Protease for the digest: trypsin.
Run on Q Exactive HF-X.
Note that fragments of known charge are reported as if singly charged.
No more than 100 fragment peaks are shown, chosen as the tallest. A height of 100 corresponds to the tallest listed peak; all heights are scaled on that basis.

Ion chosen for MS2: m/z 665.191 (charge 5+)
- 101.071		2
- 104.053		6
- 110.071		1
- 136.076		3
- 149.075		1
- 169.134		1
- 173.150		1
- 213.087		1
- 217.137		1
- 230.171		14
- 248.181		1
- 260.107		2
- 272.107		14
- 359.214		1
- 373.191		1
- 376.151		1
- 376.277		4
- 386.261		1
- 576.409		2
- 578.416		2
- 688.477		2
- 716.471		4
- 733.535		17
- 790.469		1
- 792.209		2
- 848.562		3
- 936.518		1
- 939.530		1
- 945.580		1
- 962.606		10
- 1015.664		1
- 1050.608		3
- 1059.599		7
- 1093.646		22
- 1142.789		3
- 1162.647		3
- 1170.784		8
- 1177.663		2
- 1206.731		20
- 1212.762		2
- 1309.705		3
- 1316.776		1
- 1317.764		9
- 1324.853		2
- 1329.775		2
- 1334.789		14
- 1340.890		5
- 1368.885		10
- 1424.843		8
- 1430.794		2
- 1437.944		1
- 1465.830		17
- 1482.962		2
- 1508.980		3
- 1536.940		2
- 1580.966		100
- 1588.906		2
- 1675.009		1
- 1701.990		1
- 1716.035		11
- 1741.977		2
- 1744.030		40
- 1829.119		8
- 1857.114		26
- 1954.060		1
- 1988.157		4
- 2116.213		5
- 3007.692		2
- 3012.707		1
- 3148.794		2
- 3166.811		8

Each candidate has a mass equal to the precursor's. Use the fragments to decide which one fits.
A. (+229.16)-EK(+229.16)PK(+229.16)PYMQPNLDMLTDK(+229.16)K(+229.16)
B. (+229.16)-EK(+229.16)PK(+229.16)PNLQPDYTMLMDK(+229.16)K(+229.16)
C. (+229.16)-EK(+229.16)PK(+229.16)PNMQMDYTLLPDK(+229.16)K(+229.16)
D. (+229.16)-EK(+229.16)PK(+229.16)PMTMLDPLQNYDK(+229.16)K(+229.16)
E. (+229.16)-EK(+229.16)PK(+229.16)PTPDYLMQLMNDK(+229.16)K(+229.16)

Candidate E: (+229.16)-EK(+229.16)PK(+229.16)PTPDYLMQLMNDK(+229.16)K(+229.16).

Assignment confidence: 99%
What each peak is: b8 = 1580.966, b9 = 1744.030, b10 = 1857.114, y5 = 1093.646, y6 = 1206.731, y8 = 1465.830, y2 = 733.535, intact tag = 230.171, y7 = 1334.789, a9 = 1716.035, b6 = 1368.885, y4 = 962.606, y7-NH3 = 1317.764, a10 = 1829.119, b4 = 1170.784, M immonium = 104.053, a6 = 1340.890, b12 = 2116.213, y1 = 376.277, b11 = 1988.157, b2 = 716.471, Y immonium = 136.076, a4 = 1142.789, y3 = 848.562, int(MQ) = 260.107, Q immonium = 101.071, a2 = 688.477, y10 = 1741.977, int(PD) = 213.087, b1 = 359.214, y12 = 1954.060, int(PDY) = 376.151, y7-H2O = 1316.776, int(LMQ) = 373.191, y4-NH3 = 945.580